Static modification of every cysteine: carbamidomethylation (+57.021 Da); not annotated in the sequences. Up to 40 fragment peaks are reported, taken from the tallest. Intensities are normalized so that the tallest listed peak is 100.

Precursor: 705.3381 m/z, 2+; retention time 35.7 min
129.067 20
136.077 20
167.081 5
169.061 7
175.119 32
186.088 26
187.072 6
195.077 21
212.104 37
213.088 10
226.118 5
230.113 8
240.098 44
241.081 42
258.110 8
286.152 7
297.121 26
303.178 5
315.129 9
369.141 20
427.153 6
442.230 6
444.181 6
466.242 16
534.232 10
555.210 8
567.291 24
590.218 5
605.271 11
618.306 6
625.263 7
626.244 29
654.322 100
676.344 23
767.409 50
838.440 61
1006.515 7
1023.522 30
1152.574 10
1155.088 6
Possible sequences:
#1 QEEGQALSTYQR (prob. 99%)
Mods: none
Formula: C58H92N18O23
Monoisotopic mass: 1408.6583 Da
Intensity explained: 77%
Cleavages seen: 9 of 11
From protein: Glucokinase regulatory protein (GCKR, Q14397)
Residues: 62-73
Organism: Homo sapiens
Neutral mass: 1408.662 Da
Order not fixed by the main ion series: Q1-E2, G4-Q5
Marked peaks:
  136.077 Imm-Y
  169.061 internal-EG-H2O
  175.119 y_1
  186.088 internal-GQ
  187.072 internal-EG
  230.113 a_2
  240.098 b_2-H2O
  241.081 b_2-NH3
  258.110 b_2
  286.152 y_2-NH3
  297.121 internal-EGQ-H2O
  303.178 y_2
  315.129 internal-EGQ
  369.141 b_3-H2O
  427.153 b_4-NH3
  466.242 y_3
  555.210 b_5-NH3
  567.291 y_4
  625.263 b_6-H2O
  626.244 b_6-NH3
  654.322 y_5
  767.409 y_6
  838.440 y_7
  1023.522 y_9
  1152.574 y_10

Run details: The biological source of the sample is Homo sapiens. The method of fragmentation was HCD.